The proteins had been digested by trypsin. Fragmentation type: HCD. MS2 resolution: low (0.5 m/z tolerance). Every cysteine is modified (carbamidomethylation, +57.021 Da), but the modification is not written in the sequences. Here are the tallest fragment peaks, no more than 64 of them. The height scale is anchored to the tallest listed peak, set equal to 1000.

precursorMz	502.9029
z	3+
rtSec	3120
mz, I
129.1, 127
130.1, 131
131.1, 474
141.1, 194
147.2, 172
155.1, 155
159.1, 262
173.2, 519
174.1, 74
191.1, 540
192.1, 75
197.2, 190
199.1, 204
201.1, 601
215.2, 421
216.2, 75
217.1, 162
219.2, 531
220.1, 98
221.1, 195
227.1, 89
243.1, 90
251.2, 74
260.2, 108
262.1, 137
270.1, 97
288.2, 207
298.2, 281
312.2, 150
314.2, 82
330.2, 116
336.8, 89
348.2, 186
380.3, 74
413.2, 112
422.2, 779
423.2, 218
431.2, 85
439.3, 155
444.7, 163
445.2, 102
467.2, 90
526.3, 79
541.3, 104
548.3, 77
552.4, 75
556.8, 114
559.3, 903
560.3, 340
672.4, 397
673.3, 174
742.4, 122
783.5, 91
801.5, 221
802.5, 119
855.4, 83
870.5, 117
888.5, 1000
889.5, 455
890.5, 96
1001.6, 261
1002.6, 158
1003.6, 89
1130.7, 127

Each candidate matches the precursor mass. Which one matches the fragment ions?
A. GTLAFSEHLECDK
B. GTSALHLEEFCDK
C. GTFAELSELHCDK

C fits best. Per candidate, the matched b and y ions number 6 for A, 5 for B and 13 for C.

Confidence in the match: confident, 99%
Ion assignments:
ion	m/z
y1	147.2
y2	262.1
y3	422.2
y4	559.3
y5	672.4
y5++	336.8
y6	801.5
y7	888.5
y7++	444.7
y8	1001.6
y9	1130.7
b2	159.1
y1-H2O	129.1
y1-NH3	130.1
y4-H2O	541.3
y9-H2O++	556.8
b2-H2O	141.1
b3-H2O	288.2
a2	131.1
y3 13C	423.2
y4 13C	560.3
y5 13C	673.3
y6 13C	802.5
y7 13C	889.5
y8 13C	1002.6